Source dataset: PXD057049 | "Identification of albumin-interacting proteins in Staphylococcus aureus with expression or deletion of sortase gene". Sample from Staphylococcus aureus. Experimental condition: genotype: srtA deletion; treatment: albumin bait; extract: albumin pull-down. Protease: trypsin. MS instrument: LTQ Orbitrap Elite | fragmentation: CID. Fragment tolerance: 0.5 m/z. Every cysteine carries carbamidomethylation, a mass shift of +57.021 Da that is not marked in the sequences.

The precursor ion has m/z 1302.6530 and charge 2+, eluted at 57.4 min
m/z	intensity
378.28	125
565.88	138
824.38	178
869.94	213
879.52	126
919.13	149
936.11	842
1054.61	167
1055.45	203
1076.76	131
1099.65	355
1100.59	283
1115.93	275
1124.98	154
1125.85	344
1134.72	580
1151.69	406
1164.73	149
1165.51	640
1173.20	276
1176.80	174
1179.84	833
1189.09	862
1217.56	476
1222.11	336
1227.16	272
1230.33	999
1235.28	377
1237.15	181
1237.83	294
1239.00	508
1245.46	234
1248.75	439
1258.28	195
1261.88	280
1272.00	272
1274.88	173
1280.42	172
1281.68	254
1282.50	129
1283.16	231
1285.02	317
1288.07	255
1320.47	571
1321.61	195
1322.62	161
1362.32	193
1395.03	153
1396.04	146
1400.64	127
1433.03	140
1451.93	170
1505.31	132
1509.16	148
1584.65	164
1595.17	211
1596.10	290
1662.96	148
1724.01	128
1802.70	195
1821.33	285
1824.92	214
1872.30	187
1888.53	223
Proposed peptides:
1) MPCTEDYLSLILNRLCVLHEK, high
Formula: C113H186N30O34S3; Error: +0.2 ppm; Bonds covered: 6 of 20; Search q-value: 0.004; Protein: Albumin (ALB, P02769); Location: 469-489; Taxon: Bos taurus; Order not shown by the fragments: C3-D6, Y7-L10, L12-N13, R14-K21
Assigned peaks:
y_19++ 1189.09
y_15++ 936.11
y_19-H2O++ 1179.84
y_10 1281.68
y_20++ 1237.15
y_8 1054.61
y_11 1395.03
y_11 isotope 1396.04
y_10 isotope 1282.50